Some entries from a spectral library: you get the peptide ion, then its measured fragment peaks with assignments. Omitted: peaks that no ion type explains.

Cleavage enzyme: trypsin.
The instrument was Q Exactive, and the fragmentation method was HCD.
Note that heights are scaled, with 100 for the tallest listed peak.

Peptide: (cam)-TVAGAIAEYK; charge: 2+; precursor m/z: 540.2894
84.045(4%) imm E-H2O
84.081(7%) imm K-NH3
86.097(22%) imm L/I
102.055(4%) imm E
129.102(11%) y1-H2O
130.086(4%) y1-NH3
131.081(32%) a1
136.075(7%) imm Y
143.117(4%) int(VA-CO)
147.112(6%) y1
157.133(4%) int(AI-CO)
159.076(5%) b1
171.112(3%) int(VA)
185.128(18%) int(AI)
230.149(100%) a2
240.133(4%) b2-H2O
258.144(26%) b2
310.174(12%) y2
313.184(4%) int(AGAI)
329.180(5%) b3
421.206(4%) y3-H2O
439.218(5%) y3
510.255(10%) y4
623.340(5%) y5
694.373(3%) y6
751.394(21%) y7
822.431(70%) y8
921.503(7%) y9
Match confidence: 85%

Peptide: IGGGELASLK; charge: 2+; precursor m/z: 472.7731
84.045(3%) imm E-H2O
84.081(5%) imm K-NH3
86.097(100%) imm L/I
129.102(14%) y1-H2O
130.086(2%) y1-NH3
143.117(7%) a2
147.112(5%) y1
171.112(10%) b2
228.133(3%) b3
242.185(2%) y2-H2O
244.091(4%) int(GGE)
347.228(4%) y3
357.178(5%) int(GGEL)
418.264(2%) y4
531.349(3%) y5
717.404(3%) y7
774.430(11%) y8
831.451(31%) y9
Match confidence: 99%

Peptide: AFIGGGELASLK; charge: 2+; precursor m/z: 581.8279
84.045(9%) imm E-H2O
84.081(5%) imm K-NH3
86.097(100%) imm L/I
102.055(7%) imm E
120.081(44%) imm F
129.102(9%) y1-H2O
130.086(3%) y1-NH3
143.117(6%) int(IG-CO)
147.112(6%) y1
157.133(7%) int(LA-CO)
159.076(2%) int(AS)
171.112(9%) int(IG)
173.128(5%) int(SL-CO)
185.128(5%) int(LA)
191.117(56%) a2
201.122(7%) int(SL)
219.112(59%) b2
228.133(3%) int(IGG)
260.197(2%) y2
332.194(4%) b3
347.228(7%) y3
389.216(2%) b4
418.268(4%) y4
472.774(8%) y10++
531.350(4%) y5
717.414(4%) y7
774.432(20%) y8
831.453(85%) y9
944.536(29%) y10
Match confidence: 99%